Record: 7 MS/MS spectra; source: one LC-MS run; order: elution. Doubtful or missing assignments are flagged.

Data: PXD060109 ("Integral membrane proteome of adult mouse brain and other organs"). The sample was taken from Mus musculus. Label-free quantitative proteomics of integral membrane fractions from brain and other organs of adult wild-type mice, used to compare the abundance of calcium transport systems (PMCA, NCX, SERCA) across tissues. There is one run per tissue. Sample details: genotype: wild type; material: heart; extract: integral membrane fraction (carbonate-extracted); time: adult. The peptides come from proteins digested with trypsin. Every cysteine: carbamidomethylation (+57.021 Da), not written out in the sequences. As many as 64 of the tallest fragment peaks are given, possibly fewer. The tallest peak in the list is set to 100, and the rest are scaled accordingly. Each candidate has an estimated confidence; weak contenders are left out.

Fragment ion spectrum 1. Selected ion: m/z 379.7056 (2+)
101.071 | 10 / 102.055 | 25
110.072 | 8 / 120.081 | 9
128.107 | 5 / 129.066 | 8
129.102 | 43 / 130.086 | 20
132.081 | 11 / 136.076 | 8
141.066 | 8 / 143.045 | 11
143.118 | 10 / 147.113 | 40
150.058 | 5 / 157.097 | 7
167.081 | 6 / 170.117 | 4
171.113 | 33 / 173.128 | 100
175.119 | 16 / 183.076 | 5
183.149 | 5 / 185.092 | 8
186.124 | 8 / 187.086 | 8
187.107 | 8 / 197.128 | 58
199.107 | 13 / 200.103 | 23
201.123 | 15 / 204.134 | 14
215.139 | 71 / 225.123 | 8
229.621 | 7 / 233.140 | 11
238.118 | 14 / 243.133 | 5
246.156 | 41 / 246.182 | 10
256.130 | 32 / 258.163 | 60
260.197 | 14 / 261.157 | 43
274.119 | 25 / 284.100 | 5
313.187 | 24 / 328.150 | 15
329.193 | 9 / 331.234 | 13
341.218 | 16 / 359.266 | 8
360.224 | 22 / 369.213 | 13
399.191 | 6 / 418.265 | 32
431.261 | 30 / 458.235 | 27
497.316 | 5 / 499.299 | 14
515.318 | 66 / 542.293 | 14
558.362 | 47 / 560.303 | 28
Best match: [Formyl]-GIEAVGGK
Confidence in the match: highly likely, 90%
Competing matches: none in contention
Annotation: 102.055 is immonium E, 129.102 is y1-18, 130.086 is y1-17, 147.113 is y1, 171.113 is a2, 186.124 is y2-18, 187.107 is y2-17, 199.107 is b2, 204.134 is y2, 261.157 is y3, 328.150 is b3, 360.224 is y4, 399.191 is b4, 431.261 is y5, 542.293 is y6-18, 560.303 is y6

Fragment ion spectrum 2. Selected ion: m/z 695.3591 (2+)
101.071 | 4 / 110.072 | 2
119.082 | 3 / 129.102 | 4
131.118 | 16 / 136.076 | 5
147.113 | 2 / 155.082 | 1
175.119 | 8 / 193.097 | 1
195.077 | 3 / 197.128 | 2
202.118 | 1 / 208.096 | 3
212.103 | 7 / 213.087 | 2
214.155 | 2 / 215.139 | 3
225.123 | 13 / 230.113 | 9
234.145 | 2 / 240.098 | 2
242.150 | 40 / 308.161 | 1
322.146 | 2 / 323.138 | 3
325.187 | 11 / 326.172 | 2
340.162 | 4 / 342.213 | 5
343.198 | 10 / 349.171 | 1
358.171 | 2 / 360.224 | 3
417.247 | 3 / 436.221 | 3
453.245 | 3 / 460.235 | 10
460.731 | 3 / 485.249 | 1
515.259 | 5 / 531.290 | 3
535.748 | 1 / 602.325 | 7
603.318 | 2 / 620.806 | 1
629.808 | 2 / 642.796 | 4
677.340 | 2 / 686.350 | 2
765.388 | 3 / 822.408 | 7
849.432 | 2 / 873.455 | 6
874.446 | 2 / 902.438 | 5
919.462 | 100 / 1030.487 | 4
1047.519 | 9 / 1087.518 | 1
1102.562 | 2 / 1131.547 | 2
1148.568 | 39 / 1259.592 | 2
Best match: IQTQPGYANT[Formyl]LR
Confidence in the match: highly likely, 90%
Competing matches: none in contention
Annotation: 101.071 is immonium Q, 136.076 is immonium Y, 155.082 is internal PG, 175.119 is y1, 202.118 is internal QT-28, 212.103 is internal QT-18, 214.155 is a2, 225.123 is b2-17, 230.113 is internal QT, 242.150 is b2, 325.187 is b3-18, 326.172 is b3-17, 340.162 is internal QTQ-18, 343.198 is b3, 358.171 is internal QTQ, 417.247 is y3, 453.245 is b4-18, 460.235 is y8^2+, 515.259 is y9-18^2+, 531.290 is y4, 602.325 is y5, 629.808 is y11-18^2+, 686.350 is precursor-18^2+, 765.388 is y6, 822.408 is y7, 902.438 is y8-17, 919.462 is y8, 1030.487 is y9-17, 1047.519 is y9, 1131.547 is y10-17, 1148.568 is y10, 1259.592 is y11-17

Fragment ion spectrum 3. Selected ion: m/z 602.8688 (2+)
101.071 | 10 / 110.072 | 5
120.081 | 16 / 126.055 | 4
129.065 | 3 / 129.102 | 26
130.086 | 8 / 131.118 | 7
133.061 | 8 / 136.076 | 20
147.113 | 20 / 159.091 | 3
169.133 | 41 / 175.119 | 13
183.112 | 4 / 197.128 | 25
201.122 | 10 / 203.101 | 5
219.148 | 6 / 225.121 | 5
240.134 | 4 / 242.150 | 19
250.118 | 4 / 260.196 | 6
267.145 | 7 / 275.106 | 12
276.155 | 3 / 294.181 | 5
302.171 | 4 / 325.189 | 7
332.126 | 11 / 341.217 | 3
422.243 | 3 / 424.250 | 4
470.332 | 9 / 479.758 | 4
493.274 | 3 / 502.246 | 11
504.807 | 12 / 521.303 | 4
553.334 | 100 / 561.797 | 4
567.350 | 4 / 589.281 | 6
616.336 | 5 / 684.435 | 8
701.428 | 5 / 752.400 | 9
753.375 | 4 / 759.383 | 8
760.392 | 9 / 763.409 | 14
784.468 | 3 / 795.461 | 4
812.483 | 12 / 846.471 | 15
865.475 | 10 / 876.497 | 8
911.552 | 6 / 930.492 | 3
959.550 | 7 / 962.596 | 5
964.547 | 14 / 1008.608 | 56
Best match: VPPVQVS[Formyl]PLIK
Confidence in the match: highly likely, 90%
Competing matches: none in contention
Annotation: 101.071 is immonium Q, 129.102 is y1-18, 130.086 is y1-17, 147.113 is y1, 169.133 is a2, 197.128 is b2, 260.196 is y2, 294.181 is b3, 470.332 is y4, 504.807 is y9^2+, 521.303 is b5, 553.334 is y10^2+, 567.350 is y5-18, 684.435 is y6, 795.461 is y7-17, 812.483 is y7, 911.552 is y8, 1008.608 is y9

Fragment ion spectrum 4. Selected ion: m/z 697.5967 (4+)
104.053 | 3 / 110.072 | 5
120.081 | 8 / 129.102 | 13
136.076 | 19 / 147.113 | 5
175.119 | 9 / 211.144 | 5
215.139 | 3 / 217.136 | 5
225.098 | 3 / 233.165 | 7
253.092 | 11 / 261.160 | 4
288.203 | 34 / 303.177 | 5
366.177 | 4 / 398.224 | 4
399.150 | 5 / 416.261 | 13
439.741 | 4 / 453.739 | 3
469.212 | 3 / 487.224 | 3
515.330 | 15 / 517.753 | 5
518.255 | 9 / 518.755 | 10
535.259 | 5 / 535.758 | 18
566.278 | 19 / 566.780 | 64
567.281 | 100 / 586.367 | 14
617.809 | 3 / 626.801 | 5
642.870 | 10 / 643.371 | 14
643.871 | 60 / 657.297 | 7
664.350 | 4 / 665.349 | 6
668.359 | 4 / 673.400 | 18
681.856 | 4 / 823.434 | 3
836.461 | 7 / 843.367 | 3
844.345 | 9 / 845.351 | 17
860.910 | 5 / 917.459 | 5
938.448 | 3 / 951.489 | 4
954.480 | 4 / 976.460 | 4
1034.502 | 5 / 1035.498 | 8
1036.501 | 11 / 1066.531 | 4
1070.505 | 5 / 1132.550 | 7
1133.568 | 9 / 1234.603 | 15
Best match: [Formyl]-SHIDKTLMLNEDKPADDYSAVLQR
Confidence in the match: about even, 45%
Competing matches: S[Formyl]HIDKTLMLNEDKPADDYSAVLQR, about even, 40%
The fragments leave the site open.
Annotation under the best match: 104.053 is immonium M, 110.072 is immonium H, 136.076 is immonium Y, 175.119 is y1, 225.098 is a2, 253.092 is b2, 303.177 is y2, 366.177 is b3, 399.150 is internal PADD, 416.261 is y3, 515.330 is y4, 586.367 is y5, 617.809 is y11^2+, 673.400 is y6, 681.856 is y12^2+, 823.434 is b7, 836.461 is y7, 860.910 is y15^2+, 917.459 is y16^2+, 951.489 is y8, 954.480 is b8, 976.460 is b17^2+, 1066.531 is y9, 1234.603 is y11

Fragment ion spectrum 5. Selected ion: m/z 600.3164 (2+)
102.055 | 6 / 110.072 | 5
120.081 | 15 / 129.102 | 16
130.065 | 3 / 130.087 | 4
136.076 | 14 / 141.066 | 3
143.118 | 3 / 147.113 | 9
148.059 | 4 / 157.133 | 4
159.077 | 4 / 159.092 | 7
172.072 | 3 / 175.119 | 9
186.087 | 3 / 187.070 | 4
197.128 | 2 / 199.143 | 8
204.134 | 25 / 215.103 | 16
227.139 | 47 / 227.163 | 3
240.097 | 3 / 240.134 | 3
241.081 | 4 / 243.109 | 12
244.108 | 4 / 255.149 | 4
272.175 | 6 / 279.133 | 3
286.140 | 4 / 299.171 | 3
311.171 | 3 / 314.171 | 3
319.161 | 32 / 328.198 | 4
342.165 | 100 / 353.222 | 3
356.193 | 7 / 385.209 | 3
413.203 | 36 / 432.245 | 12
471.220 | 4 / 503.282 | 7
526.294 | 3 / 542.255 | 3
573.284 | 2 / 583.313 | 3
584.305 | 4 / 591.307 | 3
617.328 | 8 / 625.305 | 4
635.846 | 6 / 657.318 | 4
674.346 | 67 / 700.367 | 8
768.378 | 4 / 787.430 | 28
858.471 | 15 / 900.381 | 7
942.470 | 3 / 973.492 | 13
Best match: [Formyl]-VVDALGNAIDGK
Confidence in the match: highly likely, 90%
Competing matches: none in contention
Annotation: 129.102 is y1-18, 130.087 is y1-17, 147.113 is y1, 159.077 is internal DA-28, 172.072 is internal GN, 186.087 is internal NA, 187.070 is internal DA, 199.143 is a2, 204.134 is y2, 215.103 is internal VD, 227.139 is b2, 243.109 is internal GNA, 286.140 is internal VDA, 299.171 is internal NAI, 314.171 is a3, 319.161 is y3, 342.165 is b3, 356.193 is internal ALGN, 385.209 is y8-18^2+, 413.203 is b4, 432.245 is y4, 503.282 is y5, 583.313 is b6, 591.307 is precursor-18^2+, 617.328 is y6, 657.318 is y7-17, 674.346 is y7, 787.430 is y8, 858.471 is y9, 973.492 is y10

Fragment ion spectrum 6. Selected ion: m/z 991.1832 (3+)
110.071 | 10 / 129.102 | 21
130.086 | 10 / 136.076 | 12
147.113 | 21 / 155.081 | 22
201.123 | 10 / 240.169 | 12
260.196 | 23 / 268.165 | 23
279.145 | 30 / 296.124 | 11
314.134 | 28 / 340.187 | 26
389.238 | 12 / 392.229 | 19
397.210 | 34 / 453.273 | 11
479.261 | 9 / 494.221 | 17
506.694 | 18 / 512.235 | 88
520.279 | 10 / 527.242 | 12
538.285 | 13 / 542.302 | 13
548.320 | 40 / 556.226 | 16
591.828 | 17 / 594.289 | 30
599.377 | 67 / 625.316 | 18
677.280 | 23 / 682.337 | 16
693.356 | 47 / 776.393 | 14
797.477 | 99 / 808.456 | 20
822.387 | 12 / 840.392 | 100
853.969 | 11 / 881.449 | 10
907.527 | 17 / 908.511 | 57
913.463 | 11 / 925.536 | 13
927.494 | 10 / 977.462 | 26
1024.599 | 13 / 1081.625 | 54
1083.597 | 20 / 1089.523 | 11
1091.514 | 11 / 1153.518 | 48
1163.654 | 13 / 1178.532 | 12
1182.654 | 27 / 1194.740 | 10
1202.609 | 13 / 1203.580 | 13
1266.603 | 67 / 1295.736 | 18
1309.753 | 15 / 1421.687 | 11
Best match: [Formyl]-IHISDVM[Oxidation]PTDLPGLEDLGVQPTPLELK
Confidence in the match: highly likely, 90%
Competing matches: none in contention
Annotation: 110.071 is immonium H, 129.102 is y1-18, 130.086 is y1-17, 147.113 is y1, 155.081 is internal PG, 201.123 is internal IS, 260.196 is y2, 268.165 is internal LPG, 279.145 is b2, 296.124 is internal PTD-18, 314.134 is internal PTD, 340.187 is internal PLE, 389.238 is y3, 392.229 is b3, 397.210 is internal PGLE, 453.273 is internal PLEL, 479.261 is b4, 512.235 is internal PGLED, 538.285 is internal PTPLE, 594.289 is b5, 599.377 is y5, 625.316 is internal PGLEDL, 682.337 is b12^2+, 693.356 is b6, 776.393 is b7-64, 797.477 is y7, 822.387 is b7-18, 840.392 is b7, 907.527 is y8-18, 908.511 is y8-17, 925.536 is y8, 1024.599 is y9, 1081.625 is y10, 1089.523 is b10-64, 1153.518 is b10, 1202.609 is b11-64, 1266.603 is b11

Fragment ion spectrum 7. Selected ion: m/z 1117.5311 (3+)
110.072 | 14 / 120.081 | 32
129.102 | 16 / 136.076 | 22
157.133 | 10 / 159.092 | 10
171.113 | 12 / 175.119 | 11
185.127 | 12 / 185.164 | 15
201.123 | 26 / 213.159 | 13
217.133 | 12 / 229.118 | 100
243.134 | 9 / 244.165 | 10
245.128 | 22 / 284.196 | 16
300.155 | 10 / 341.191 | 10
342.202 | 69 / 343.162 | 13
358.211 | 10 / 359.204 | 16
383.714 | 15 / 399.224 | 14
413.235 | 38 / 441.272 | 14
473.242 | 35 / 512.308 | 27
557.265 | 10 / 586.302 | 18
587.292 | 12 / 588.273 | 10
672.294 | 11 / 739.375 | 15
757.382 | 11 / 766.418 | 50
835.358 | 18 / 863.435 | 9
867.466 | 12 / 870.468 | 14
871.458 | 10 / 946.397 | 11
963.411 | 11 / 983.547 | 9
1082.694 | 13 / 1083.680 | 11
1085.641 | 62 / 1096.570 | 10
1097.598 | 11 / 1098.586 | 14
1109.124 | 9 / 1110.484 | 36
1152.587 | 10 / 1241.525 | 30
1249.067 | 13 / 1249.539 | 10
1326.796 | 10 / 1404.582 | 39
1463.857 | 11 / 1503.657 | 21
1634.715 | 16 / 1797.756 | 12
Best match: VEIVAINDPFIDLNYMVYMFQYDS[Formyl]THGK
Confidence in the match: about even, 55%
Competing matches: VEIVAINDPFIDLNYMVYMFQYDST[Formyl]HGK, less likely, 30%
The fragments leave the site open.
Annotation under the best match: 110.072 is immonium H, 120.081 is immonium F, 129.102 is y1-18, 136.076 is immonium Y, 157.133 is internal AI-28, 171.113 is internal VA, 185.127 is internal AI, 185.164 is internal IV-28, 201.123 is a2, 213.159 is internal IV, 217.133 is internal PF-28, 229.118 is b2, 243.134 is internal EI, 245.128 is internal PF, 284.196 is internal IVA, 341.191 is y3, 342.202 is b3, 343.162 is internal IND, 358.211 is internal PFI, 441.272 is b4, 473.242 is internal DPFI, 512.308 is b5, 557.265 is y5, 672.294 is y6, 835.358 is y7, 946.397 is y8-17, 963.411 is y8, 1098.586 is b10, 1110.484 is y9, 1241.525 is y10, 1249.067 is y20^2+, 1404.582 is y11, 1503.657 is y12, 1634.715 is y13, 1797.756 is y14